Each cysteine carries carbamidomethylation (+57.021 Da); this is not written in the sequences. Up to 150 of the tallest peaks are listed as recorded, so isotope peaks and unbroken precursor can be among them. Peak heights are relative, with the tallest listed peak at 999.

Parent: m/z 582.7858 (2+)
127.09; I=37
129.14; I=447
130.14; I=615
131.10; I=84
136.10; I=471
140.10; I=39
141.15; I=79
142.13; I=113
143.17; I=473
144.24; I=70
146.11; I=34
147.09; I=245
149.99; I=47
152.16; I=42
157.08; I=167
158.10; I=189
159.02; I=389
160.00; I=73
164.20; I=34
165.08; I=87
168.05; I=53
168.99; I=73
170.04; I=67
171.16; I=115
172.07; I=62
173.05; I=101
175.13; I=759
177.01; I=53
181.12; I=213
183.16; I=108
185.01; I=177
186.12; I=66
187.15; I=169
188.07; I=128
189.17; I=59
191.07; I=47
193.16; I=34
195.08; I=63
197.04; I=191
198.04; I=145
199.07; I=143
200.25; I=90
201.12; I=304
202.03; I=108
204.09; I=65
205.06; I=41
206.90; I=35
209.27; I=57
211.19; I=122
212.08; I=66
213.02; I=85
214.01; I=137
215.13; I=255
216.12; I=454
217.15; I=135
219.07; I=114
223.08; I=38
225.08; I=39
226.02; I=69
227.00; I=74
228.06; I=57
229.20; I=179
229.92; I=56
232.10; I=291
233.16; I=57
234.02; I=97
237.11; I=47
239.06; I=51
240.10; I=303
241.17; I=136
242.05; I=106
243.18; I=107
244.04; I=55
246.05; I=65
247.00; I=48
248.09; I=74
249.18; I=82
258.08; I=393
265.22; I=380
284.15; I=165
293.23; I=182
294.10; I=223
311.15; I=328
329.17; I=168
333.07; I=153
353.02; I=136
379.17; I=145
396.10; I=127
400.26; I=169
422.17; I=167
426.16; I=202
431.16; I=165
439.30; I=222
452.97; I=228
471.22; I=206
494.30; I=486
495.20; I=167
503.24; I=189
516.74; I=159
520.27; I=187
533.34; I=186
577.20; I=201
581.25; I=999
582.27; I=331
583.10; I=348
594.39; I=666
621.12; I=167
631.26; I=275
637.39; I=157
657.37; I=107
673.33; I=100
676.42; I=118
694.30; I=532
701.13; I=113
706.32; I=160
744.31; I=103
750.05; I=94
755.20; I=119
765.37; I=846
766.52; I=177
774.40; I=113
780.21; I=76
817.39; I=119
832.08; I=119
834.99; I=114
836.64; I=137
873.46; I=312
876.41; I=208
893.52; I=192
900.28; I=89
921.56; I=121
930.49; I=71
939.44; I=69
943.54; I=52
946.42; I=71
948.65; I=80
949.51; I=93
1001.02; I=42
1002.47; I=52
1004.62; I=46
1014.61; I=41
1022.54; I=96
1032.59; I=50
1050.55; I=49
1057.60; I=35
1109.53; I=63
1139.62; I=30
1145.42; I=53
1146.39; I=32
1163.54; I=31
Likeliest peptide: AAEQAISGFDR
Confidence: 0.99
Lower-ranked matches: n/a
Calculated monoisotopic mass: 1163.5571 Da
Precursor mass error: -0.0 ppm
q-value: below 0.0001
Protein match: CinA-like protein (cinA, A0QY28)
Position in protein: 214-224
Labelled peaks:
- 143.17: b2
- 157.08: y1-H2O
- 158.10: y1-NH3
- 175.13: y1
- 400.26: b4
- 471.22: b5
- 494.30: y4
- 495.20: y4 M+1
- 694.30: y6
- 765.37: y7
- 766.52: y7 M+1
- 876.41: y8-NH3
- 893.52: y8
- 1022.54: y9

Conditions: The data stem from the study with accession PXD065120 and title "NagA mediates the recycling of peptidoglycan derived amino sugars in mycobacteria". The specimen is from Mycolicibacterium smegmatis. Digestion of the proteins employed trypsin. The instrument was Orbitrap Fusion. Fragment m/z values are accurate only to about 0.5.